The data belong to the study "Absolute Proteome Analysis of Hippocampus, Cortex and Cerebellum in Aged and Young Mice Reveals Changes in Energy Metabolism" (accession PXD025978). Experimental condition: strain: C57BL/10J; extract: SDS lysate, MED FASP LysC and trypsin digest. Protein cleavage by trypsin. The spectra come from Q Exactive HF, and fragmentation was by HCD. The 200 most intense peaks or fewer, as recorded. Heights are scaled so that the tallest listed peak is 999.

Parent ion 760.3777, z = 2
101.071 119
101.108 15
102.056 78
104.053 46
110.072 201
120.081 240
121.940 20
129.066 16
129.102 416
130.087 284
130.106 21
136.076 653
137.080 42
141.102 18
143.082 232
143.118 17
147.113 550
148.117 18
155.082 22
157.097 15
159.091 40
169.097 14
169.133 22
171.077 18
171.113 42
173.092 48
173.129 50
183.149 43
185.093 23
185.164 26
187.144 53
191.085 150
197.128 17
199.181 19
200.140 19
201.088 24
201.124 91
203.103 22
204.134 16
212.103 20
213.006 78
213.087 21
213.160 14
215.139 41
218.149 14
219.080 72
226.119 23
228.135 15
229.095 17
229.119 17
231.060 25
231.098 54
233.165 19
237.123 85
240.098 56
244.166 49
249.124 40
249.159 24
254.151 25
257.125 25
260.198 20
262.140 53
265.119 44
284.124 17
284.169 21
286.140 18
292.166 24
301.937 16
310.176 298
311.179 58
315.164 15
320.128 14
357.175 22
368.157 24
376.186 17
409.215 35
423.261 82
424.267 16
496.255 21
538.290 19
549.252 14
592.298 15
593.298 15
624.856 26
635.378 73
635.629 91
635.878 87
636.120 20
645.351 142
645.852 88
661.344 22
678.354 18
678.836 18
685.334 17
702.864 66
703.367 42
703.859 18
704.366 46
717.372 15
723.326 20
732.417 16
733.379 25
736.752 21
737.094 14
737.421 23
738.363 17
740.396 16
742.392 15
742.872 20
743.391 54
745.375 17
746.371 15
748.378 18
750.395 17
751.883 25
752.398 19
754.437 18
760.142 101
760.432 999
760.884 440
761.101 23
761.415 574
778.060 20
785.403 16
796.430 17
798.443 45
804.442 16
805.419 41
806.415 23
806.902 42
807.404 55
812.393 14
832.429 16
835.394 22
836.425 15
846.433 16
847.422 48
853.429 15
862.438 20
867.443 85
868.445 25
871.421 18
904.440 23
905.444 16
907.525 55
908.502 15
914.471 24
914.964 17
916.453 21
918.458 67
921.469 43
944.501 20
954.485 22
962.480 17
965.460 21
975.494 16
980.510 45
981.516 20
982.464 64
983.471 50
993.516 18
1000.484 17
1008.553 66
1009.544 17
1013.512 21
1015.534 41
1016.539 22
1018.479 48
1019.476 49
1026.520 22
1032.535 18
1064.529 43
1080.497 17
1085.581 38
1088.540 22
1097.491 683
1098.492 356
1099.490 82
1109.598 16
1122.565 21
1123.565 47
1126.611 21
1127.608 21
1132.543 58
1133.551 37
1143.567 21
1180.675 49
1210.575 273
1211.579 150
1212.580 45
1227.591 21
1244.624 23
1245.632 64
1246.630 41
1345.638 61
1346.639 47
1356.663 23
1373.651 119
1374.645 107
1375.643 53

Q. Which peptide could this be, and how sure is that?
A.
1) DDYTARLFDIYK: 99%

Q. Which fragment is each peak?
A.
  147.113 y1
  310.176 y2
  423.261 y3
  538.290 y4
  798.443 y6
  645.351 y10++
  702.864 y11++
  231.060 b2
  835.394 b7
  982.464 b8
  1097.491 b9
  549.252 b9++
  1210.575 b10
  1373.651 b11
  129.102 y1-H2O
  130.087 y1-NH3
  292.166 y2-H2O
  1008.553 y8-NH3
  1109.598 y9-NH3
  807.404 a7
  1345.638 a11
  155.082 internal TA-H2O
  173.092 internal TA
  201.124 internal DI-CO
  229.119 internal DI
  237.123 internal YT-CO
  265.119 internal YT
  376.186 internal LFD
  101.108 imm(K)
  120.081 imm(F)
  136.076 imm(Y)
  130.106 y1-H2O 13C
  137.080 imm(Y) 13C
  148.117 y1 13C
  311.179 y2 13C
  424.267 y3 13C
  645.852 y10++ 13C
  703.367 y11++ 13C
  983.471 b8 13C
  1098.492 b9 13C
  1099.490 b9 13C2
  1211.579 b10 13C
  1212.580 b10 13C2
  1346.639 a11 13C
  1374.645 b11 13C
  1375.643 b11 13C2